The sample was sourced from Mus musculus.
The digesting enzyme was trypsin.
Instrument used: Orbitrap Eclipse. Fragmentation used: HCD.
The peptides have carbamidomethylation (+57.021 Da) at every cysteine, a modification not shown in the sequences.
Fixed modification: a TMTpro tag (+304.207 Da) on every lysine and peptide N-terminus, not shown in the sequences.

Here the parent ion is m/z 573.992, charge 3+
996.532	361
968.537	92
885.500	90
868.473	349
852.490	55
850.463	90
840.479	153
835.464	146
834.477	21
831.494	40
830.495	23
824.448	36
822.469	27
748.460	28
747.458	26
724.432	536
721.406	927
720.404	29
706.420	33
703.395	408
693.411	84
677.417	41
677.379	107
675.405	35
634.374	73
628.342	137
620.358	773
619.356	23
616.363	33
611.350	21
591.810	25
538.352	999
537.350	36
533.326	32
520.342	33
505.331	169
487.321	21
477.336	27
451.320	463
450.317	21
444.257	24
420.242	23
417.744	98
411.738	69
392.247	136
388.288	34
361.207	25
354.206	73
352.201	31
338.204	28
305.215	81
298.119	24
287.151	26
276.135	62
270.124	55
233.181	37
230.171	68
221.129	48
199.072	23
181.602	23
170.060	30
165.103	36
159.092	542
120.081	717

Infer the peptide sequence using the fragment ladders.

Precursor neutral mass is 1718.954 Da (m/z 573.992, charge state 3+).

y series, read from the C-terminus, starting from water plus a proton (19.018):
y1 451.320: +432.302 = K(+304.21)
y2 538.352: +87.032 = S
y3 724.432: +186.080 = W
y4 852.490: +128.058 = Q
Gap from the last y ion to MH+: 867.47 = a gap, left open

b ions in order from the N-terminus, measured from a proton (1.007):
b1 392.247: +391.240 = S with the terminal +304.21
b2 505.331: +113.084 = L/I
b3 620.358: +115.027 = D
b4 721.406: +101.048 = T
b5 868.473: +147.067 = F
b6 996.532: +128.059 = Q
Step from the final b ion to the whole peptide (MH+ - H2O): 705.42 = a gap, left open

Peptide: SLDTFQWSK | calculated mass: 1718.949 Da. The mass differences alone cannot distinguish L from I.

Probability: 99%
Peaks accounted for:
120.08  F immonium
159.09  W immonium
276.14  FQ internal
305.22  tag ion
354.21  y3-NH3++
392.25  b1
417.74  y4-H2O++
451.32  y1
477.34  a2
487.32  b2-H2O
505.33  b2
520.34  y2-H2O
538.35  y2
620.36  b3
693.41  a4
703.40  b4-H2O
706.42  y3-H2O
721.41  b4
724.43  y3
834.48  y4-H2O
835.46  y4-NH3
840.48  a5
850.46  b5-H2O
852.49  y4
868.47  b5
968.54  a6
996.53  b6